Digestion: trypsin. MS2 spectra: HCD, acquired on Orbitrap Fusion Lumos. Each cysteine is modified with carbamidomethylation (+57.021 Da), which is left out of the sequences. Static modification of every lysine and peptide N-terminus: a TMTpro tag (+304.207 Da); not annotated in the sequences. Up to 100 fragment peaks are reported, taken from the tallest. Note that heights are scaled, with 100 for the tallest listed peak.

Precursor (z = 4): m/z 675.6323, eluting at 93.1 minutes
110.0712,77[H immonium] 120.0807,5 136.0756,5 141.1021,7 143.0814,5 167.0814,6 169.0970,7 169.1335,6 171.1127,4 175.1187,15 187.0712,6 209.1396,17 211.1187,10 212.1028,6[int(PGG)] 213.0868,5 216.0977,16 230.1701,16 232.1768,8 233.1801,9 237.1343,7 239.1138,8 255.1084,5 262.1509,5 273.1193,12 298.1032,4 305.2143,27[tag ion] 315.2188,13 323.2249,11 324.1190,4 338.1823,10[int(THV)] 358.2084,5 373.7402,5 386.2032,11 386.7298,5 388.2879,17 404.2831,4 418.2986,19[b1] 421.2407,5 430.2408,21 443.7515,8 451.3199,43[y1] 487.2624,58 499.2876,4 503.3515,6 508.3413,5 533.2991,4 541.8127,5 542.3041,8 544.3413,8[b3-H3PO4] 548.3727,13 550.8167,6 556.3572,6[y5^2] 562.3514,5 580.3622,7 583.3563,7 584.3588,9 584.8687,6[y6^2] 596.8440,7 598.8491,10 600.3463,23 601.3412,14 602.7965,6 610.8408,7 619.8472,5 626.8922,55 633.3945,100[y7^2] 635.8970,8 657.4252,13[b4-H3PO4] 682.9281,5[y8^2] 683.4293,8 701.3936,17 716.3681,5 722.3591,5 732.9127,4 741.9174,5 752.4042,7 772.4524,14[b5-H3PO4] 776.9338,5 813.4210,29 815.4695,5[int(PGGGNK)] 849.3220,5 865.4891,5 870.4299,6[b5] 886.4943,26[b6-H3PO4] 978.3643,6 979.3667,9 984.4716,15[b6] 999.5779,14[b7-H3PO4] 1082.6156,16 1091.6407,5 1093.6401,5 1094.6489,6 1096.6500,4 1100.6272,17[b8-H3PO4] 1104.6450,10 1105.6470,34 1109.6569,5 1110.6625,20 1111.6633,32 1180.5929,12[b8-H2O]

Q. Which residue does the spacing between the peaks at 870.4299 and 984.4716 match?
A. The distance between the peaks is 114.0417, which fits the residue mass of asparagine (N), 114.0429.

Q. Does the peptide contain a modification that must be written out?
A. Yes. What should be reported: phosphorylation on S3.

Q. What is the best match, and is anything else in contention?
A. IGS(ph)LDNITHVPGGGNKK (confident, 99%)

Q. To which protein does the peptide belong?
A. Microtubule-associated protein tau (MAPT, P10636), residues 671 to 687.